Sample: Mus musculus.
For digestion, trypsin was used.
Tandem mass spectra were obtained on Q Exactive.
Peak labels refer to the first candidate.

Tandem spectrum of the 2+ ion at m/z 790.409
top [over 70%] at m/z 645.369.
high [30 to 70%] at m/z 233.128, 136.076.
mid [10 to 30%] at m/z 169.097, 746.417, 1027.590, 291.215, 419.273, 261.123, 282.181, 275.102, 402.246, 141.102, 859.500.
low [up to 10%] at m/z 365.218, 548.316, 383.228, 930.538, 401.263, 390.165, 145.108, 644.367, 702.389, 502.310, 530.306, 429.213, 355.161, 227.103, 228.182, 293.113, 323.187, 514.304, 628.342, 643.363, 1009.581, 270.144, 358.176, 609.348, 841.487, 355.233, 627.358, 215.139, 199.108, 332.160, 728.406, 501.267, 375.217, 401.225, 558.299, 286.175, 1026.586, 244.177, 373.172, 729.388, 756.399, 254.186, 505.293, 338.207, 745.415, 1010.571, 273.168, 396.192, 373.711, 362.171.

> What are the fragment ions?
y1+ (291.215), y2+ (419.273), y3+ (548.316), y4+ (645.369), y5+ (746.417), y6+ (859.500), y7+ (930.538), y8+ (1027.590), y8++ (514.304), b2+ (293.113), b3+ (390.165), y2-H2O+ (401.263), y2-NH3+ (402.246), y3-H2O+ (530.306), y4-H2O+ (627.358), y4-NH3+ (628.342), y5-H2O+ (728.406), y5-NH3+ (729.388), y6-H2O+ (841.487), y8-H2O+ (1009.581), y8-NH3+ (1010.571), y8-H2O++ (505.293), b2-H2O+ (275.102), a3+ (362.171), int(PA-CO) (141.102), int(PA) (169.097), int(TP) (199.108), int(LT) (215.139), int(PE) (227.103), int(YP-CO) (233.128), int(YP) (261.123), int(PAL) (282.181), int(ALT) (286.175), int(YPA) (332.160), int(PEQ) (355.161), int(PYP) (358.176), int(PALT) (383.228), int(PYPA) (429.213), immonium Y (136.076), whole tag (145.108)

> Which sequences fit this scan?
  (ac)-SYPYPALTPEQK(itraq4), firm